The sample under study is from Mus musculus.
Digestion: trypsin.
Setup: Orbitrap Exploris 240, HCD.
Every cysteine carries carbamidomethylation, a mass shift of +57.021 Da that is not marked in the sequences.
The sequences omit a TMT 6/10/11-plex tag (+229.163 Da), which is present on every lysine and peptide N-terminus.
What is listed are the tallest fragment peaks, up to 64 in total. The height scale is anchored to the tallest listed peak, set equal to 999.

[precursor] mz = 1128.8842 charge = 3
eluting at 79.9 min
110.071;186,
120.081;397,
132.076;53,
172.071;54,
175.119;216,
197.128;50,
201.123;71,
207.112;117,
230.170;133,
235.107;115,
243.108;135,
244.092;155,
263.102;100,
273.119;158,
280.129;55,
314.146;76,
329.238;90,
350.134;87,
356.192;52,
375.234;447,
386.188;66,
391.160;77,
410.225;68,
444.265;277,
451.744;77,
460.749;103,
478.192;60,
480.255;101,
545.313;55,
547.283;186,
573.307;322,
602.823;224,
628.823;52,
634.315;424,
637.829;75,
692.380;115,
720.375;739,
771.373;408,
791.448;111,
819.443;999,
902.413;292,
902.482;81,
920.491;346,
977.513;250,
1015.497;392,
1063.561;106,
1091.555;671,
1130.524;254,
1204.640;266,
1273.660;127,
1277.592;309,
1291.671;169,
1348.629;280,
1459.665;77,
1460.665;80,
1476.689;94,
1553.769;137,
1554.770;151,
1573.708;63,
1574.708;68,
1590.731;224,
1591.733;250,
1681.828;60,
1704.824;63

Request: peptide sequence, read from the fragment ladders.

Neutral mass 3383.631 Da (precursor m/z 1128.8842, 3+).

For the y series, read from the C-terminus and start from water plus a proton (19.018):
y1 175.119: +156.101 = R
y3 375.234: +200.115 = possibly L/I + S, or T + V (order not shown)
y5 547.283: +172.049 = possibly D + G (order not shown)
y6 634.315: +87.032 = S
y7 771.373: +137.058 = H
y8 902.413: +131.040 = M
y9 1015.497: +113.084 = L/I
y10 1130.524: +115.027 = D
y11 1277.592: +147.068 = F
y12 1348.629: +71.037 = A
y13 1476.689: +128.060 = Q
y14 1590.731: +114.042 = N
From the last y ion up to MH+: 1793.91 = an unresolved gap

Reading from the N-terminal end, the b series starts at a proton (1.007):
b1 329.238: +328.231 = V with the terminal +229.16
b2 444.265: +115.027 = D
b3 573.307: +129.042 = E
b4 720.375: +147.068 = F
b5 819.443: +99.068 = V
b6 920.491: +101.048 = T
b7 977.513: +57.022 = G
b8 1091.555: +114.042 = N
b9 1204.640: +113.085 = L/I
b10 1291.671: +87.031 = S
b12 1553.769: +262.098 = possibly D + F, or M + M (order not shown)
b13 1681.828: +128.059 = Q

Across the two ladders, b 1681.828 to the complement of y 1590.731: 113.09 = L/I

Sequence with mass gaps: VDEFVTGNLS[262.098]QLNQAFDLMHS[172.049][200.115]R. Each L may be isoleucine.

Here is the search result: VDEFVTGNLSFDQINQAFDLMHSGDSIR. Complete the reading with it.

262.098 Da is FD, whose residues add up to 262.095.
172.049 Da is GD, whose residues add up to 172.048.
200.115 Da is SI, whose residues add up to 200.116.
Calculated mass 3383.630 Da; observed 3383.631 Da.

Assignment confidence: almost certain
Peak labels: 175.119 y1, 375.234 y3, 547.283 y5, 634.315 y6, 771.373 y7, 386.188 y7++, 902.413 y8, 1015.497 y9, 1130.524 y10, 1277.592 y11, 1348.629 y12, 1476.689 y13, 1590.731 y14, 329.238 b1, 444.265 b2, 573.307 b3, 720.375 b4, 819.443 b5, 920.491 b6, 977.513 b7, 1091.555 b8, 1204.640 b9, 1291.671 b10, 1553.769 b12, 1681.828 b13, 1459.665 y13-NH3, 1573.708 y14-NH3, 902.482 b6-H2O, 1273.660 b10-H2O, 545.313 a3, 692.380 a4, 791.448 a5, 1063.561 a8, 172.071 GN internal, 201.123 VT internal, 207.112 SF-CO internal, 235.107 SF internal, 243.108 NQ internal, 244.092 DQ internal, 263.102 FD internal, 273.119 TGN internal, 314.146 NQA internal, 350.134 SFD internal, 356.192 QIN internal, 391.160 FDQ internal, 478.192 SFDQ internal, 110.071 imm. H, 120.081 imm. F, 230.170 cleaved tag, 1460.665 y13-NH3 isotope, 1554.770 b12 isotope, 1574.708 y14-NH3 isotope, 1591.733 y14 isotope